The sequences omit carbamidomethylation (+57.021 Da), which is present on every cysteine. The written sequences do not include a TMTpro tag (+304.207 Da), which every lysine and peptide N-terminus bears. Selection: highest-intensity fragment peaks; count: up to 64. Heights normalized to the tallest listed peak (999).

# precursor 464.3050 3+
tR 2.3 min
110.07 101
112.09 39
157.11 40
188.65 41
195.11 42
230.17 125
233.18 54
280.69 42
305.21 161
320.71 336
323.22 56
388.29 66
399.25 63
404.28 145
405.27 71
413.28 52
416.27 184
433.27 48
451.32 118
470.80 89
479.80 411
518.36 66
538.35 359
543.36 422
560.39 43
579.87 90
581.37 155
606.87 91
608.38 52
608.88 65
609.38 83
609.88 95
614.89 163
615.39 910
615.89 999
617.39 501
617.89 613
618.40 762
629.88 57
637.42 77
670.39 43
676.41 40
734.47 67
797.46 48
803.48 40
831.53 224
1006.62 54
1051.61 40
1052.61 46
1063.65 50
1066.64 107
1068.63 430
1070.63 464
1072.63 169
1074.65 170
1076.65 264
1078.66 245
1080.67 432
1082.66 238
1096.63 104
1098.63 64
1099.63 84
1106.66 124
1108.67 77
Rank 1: VRPPVSK
Conf.: secure
Runners-up: none close
Modifications: only the fixed ones
Elemental formula: C51[13C]14H113N13[15N]4O15
Monoisotopic mass: 1389.8953 Da
Share of listed intensity explained: 20%
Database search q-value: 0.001
Specificity: one end was not made by the enzyme
Order not fixed by the main ion series: none
Ion assignments: 451.32 -> y1; 538.35 -> y2; 637.42 -> y3; 734.47 -> y4; 831.53 -> y5; 416.27 -> y5++; 404.28 -> b1; 560.39 -> b2; 280.69 -> b2++; 470.80 -> b6++; 543.36 -> b2-NH3; 320.71 -> b3-NH3++; 112.09 -> Imm-R-NH3; 305.21 -> intact tag

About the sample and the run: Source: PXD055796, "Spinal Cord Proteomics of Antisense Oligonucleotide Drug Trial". The sample under study is from Homo sapiens. The sample: run type: fraction series; material: spinal cord tissue; extract: high-pH reversed-phase peptide fraction; fraction: 24. The enzyme used for digestion was trypsin. Acquisition details: instrument Orbitrap Astral, fragmentation HCD.